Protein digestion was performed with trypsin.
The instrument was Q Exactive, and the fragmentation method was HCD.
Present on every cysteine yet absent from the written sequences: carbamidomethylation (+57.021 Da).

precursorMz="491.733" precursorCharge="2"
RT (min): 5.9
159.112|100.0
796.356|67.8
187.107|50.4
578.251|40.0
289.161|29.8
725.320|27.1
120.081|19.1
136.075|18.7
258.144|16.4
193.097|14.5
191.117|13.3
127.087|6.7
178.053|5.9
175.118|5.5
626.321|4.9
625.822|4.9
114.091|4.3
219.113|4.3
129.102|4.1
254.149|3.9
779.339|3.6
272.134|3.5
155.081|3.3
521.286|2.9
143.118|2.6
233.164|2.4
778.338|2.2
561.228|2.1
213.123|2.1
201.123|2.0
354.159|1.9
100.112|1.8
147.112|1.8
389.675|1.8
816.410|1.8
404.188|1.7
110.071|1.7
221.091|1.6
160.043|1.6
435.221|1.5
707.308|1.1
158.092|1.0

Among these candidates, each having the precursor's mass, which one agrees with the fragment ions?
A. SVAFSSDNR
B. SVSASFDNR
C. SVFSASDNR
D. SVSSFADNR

Candidate A: SVAFSSDNR. Ion types: b and y; matched: 8 for A, 5 for B, 5 for C and 5 for D.

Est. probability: 99%
Labelled peaks:
mz,ion
120.081,immonium F
158.092,y1-NH3
159.112,a2
175.118,y1
187.107,b2
191.117,internal AF-CO
219.113,internal AF
258.144,b3
272.134,y2-NH3
289.161,y2
354.159,y6-H2O++
389.675,y7-H2O++
404.188,y3
561.228,y5-NH3
578.251,y5
707.308,y6-H2O
725.320,y6
778.338,y7-H2O
796.356,y7